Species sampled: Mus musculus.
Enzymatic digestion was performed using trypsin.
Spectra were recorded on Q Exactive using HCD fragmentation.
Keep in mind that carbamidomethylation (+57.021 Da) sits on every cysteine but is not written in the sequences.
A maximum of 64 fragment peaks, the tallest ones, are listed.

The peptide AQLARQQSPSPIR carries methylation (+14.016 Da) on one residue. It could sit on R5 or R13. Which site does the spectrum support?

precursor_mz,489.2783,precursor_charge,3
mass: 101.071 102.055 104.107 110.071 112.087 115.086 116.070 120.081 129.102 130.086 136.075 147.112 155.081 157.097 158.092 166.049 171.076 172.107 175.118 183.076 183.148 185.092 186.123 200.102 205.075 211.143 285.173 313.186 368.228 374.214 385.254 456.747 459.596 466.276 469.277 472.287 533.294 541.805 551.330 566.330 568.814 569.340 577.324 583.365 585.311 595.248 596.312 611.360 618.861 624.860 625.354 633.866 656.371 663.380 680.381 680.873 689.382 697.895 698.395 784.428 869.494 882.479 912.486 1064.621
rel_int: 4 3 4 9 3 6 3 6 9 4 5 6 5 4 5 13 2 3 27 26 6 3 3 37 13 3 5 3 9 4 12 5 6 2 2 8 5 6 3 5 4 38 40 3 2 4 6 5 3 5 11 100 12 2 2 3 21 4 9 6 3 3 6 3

The modification is assigned to R5: AQLAR[Methyl]QQSPSPIR. Placement on R5 fits y1 at 175.118, y5 at 569.340 and y6 at 656.371; placement on R13 does not.

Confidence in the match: 90%
Peak annotations: 175.118 (y1), 385.254 (y3), 472.287 (y4), 569.340 (y5), 285.173 (y5++), 656.371 (y6), 784.428 (y7), 912.486 (y8), 456.747 (y8++), 541.805 (y9++), 577.324 (y10++), 633.866 (y11++), 697.895 (y12++), 200.102 (b2), 313.186 (b3), 158.092 (y1-NH3), 368.228 (y3-NH3), 551.330 (y5-H2O), 533.294 (y9-NH3++), 568.814 (y10-NH3++), 624.860 (y11-H2O++), 625.354 (y11-NH3++), 689.382 (y12-NH3++), 183.076 (b2-NH3), 172.107 (a2), 157.097 (int(SP-CO)), 183.148 (int(PI-CO)), 185.092 (int(SP)), 211.143 (int(PI)), 101.071 (immonium Q), 112.087 (immonium R-NH3)